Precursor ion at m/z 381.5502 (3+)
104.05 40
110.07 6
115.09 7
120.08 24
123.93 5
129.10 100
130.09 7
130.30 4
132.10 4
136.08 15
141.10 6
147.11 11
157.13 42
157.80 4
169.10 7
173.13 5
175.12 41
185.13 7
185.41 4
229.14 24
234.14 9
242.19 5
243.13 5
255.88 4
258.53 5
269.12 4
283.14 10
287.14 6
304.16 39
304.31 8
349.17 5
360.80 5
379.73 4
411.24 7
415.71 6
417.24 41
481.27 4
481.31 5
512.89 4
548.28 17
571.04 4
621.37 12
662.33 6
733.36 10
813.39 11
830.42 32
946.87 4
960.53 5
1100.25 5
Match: ALKPANMLER
Est. probability: 0.99
Could also be: n/a
Calculated mass: 1141.6278 Da
Intensity explained: 53%
Peak labels: 175.12 is y1 | 304.16 is y2 | 417.24 is y3 | 548.28 is y4 | 662.33 is y5 | 733.36 is y6 | 830.42 is y7 | 415.71 is y7++ | 185.13 is b2 | 481.31 is b5 | 287.14 is y2-NH3 | 813.39 is y7-NH3 | 411.24 is b8-H2O++ | 157.13 is a2 | 141.10 is int PA-CO | 169.10 is int PA | 242.19 is int LK | 243.13 is int LE | 283.14 is int PAN | 104.05 is imm M

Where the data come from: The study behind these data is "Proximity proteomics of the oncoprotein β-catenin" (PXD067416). The biological material was derived from Homo sapiens. Sample conditions: strain: HEK293T; material: cells, streptavidin pull-down of biotinylated proteins; treatment: biotin; dose: 500 µM biotin; time: 3 h biotin labelling; medium: DMEM with 10% fetal bovine serum. Proteins were subjected to digestion with trypsin. The fragmentation method was HCD, and the measurements were made on LTQ Orbitrap Velos.